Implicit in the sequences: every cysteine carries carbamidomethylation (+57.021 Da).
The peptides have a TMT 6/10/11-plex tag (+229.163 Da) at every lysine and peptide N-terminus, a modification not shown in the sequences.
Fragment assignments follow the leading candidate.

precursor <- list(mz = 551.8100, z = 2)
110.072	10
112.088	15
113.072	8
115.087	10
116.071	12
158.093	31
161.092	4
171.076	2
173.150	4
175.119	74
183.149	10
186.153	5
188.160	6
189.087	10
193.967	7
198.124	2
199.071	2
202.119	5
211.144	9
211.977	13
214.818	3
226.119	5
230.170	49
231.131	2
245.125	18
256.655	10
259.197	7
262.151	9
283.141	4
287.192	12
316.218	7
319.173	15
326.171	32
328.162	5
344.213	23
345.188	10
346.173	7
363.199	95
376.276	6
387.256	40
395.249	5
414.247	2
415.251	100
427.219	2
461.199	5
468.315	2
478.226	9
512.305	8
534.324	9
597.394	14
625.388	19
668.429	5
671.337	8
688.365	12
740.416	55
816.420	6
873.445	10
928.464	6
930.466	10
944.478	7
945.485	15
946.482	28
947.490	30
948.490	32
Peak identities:
- y1, 175.119
- y2, 262.151
- y3, 363.199
- y4, 478.226
- y6, 688.365
- y8, 816.420
- b1, 287.192
- b2, 344.213
- b3, 415.251
- b4, 512.305
- b5, 625.388
- b6, 740.416
- y1-NH3, 158.093
- y2-NH3, 245.125
- y3-H2O, 345.188
- y3-NH3, 346.173
- y4-NH3, 461.199
- y6-NH3, 671.337
- a1, 259.197
- a2, 316.218
- a3, 387.256
- a5, 597.394
- internal TS-CO, 161.092
- internal TS-H2O, 171.076
- internal PL-CO, 183.149
- internal TS, 189.087
- internal PL, 211.144
- internal GAP, 226.119
- internal PLD, 326.171
- internal PLDT, 427.219
- imm(R-NH3), 112.088
- whole tag, 230.170
Call: GGAPLDTSR
ID confidence: 0.99
Elemental formula: C43[13C]4H80N13[15N]O16
Calculated monoisotopic mass: 1101.5981 Da
Mass error: +6.6 ppm
Bonds covered: 8 of 8
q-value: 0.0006
From protein: Myosin-binding protein C, fast-type (Mybpc2, Q5XKE0)
Observed mass: 1101.605 Da
Order not shown by the fragments: none

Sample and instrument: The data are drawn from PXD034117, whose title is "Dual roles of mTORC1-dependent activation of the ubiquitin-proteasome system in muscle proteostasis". Organism of origin: Mus musculus. Conditions of this sample: material: skeletal muscle. Digestion was done with trypsin. Instrument of acquisition: Q Exactive HF.